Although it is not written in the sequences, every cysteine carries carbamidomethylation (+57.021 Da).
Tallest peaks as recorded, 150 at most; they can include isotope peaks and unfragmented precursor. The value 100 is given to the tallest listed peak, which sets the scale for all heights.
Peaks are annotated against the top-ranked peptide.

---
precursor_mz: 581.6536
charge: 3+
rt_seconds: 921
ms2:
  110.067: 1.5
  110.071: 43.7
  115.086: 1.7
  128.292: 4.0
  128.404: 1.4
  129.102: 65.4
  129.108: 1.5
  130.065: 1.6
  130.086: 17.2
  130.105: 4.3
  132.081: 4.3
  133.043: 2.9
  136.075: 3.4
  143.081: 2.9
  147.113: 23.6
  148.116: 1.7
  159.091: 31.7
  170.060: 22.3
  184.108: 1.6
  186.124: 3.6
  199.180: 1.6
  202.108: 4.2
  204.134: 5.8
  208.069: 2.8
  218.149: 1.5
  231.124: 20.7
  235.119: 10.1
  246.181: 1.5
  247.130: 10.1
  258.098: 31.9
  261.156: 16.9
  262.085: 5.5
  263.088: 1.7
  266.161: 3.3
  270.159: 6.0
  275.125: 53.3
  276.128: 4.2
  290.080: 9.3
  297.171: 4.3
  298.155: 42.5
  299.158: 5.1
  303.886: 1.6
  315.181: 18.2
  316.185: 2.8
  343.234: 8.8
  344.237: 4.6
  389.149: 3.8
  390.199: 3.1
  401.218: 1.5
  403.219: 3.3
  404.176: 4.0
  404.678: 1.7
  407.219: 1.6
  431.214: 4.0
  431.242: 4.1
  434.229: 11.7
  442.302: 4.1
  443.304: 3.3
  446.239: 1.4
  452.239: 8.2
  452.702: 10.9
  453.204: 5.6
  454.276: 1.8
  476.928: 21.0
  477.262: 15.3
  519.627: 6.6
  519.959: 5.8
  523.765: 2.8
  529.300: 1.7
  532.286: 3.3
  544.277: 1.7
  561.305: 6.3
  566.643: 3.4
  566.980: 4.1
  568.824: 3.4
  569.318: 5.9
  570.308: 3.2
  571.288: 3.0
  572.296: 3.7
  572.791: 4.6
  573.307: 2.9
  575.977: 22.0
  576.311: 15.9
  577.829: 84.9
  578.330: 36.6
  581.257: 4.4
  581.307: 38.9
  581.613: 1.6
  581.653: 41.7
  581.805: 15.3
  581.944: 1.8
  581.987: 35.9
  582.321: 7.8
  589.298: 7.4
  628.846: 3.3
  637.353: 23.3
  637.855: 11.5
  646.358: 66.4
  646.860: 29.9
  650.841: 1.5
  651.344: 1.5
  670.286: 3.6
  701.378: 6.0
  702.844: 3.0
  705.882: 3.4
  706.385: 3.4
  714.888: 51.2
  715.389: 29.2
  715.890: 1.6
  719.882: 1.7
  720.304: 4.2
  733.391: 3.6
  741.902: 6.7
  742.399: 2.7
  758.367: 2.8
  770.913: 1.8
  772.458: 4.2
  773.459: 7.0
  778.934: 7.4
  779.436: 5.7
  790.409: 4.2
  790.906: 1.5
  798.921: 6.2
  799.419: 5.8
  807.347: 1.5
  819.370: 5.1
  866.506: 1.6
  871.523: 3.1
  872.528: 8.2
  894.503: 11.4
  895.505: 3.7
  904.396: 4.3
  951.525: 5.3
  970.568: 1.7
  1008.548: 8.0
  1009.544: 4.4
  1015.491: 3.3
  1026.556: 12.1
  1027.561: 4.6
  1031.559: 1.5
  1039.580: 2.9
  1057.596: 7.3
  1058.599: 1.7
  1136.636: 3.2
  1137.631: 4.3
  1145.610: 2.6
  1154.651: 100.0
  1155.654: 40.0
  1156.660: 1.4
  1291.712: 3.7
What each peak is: y1 147.113, y2 204.134, y3 261.156, y4 390.199, y7 701.378, y9 970.568, y10 1057.596, y10(2+) 529.300, y11 1154.651, y11(2+) 577.829, y12 1291.712, y12(2+) 646.358, y12(3+) 431.242, y13(2+) 714.888, y13(3+) 476.928, y14(2+) 778.934, y14(3+) 519.627, b2 315.181, b3 452.239, b4 589.298, b9(2+) 570.308, b12(2+) 741.902, b14(2+) 798.921, y1-H2O 129.102, y1-NH3 130.086, y2-H2O 186.124, y10-H2O 1039.580, y11-H2O 1136.636, y11-NH3 1137.631, y11-H2O(2+) 568.824, y11-NH3(2+) 569.318, y12-H2O(2+) 637.353, y13-H2O(2+) 705.882, b2-H2O 297.171, b2-NH3 298.155, b3-H2O 434.229, b4-H2O 571.288, b9-H2O(2+) 561.305, b12-NH3(2+) 733.391, b14-NH3(2+) 790.409, parent-NH3(3+) 575.977, parent(3+) 581.653, HP internal 235.119, HH-CO internal 247.130, KH internal 266.161, HH internal 275.125, KHH internal 403.219, PSIR internal 454.276, immonium H 110.071, immonium W 159.091, y1+i 148.116, HH internal+i 276.128, b2-NH3+i 299.158, b2+i 316.185, y13(3+)+i 477.262, y14(3+)+i 519.959, parent-NH3(3+)+i 576.311, y11(2+)+i 578.330, parent(3+)+i 581.987, parent(3+)+2i 582.321, y12-H2O(2+)+i 637.855, y12(2+)+i 646.860, y13-H2O(2+)+i 706.385, y13(2+)+i 715.389, y13(2+)+2i 715.890, b12(2+)+i 742.399, y14(2+)+i 779.436, b14-NH3(2+)+i 790.906, b14(2+)+i 799.419, y10+i 1058.599, y11+i 1155.654, y11+2i 1156.660
Likeliest peptide: WKHHPSIRPTLEGGK, 99%
Formula: C79H123N25O20
Calculated monoisotopic mass: 1741.9376 Da
Precursor error: +0.8 ppm
Explained intensity: 74%
Cleavages seen: 12 of 14
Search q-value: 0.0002
Source protein: Electron transfer flavoprotein-ubiquinone oxidoreductase, mitochondrial (ETFDH, Q16134)
Residues: 343-357
Neutral mass: 1741.939 Da
Residues the ladder does not order: I7-R8, T10-L11
Likely also present: CEVSKDVPVK/2 at m/z 580.80, with y2 246.181, b2 290.080, y3 343.234, b3 389.149, y4 442.302, y7 772.458, y8 871.523

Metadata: Sample from Homo sapiens. Conditions of this sample: material: right atrium biopsy; clinical group: mitral valve regurgitation; fraction: 1. Enzyme used for proteolysis: trypsin. Spectra were recorded on Q Exactive using HCD fragmentation.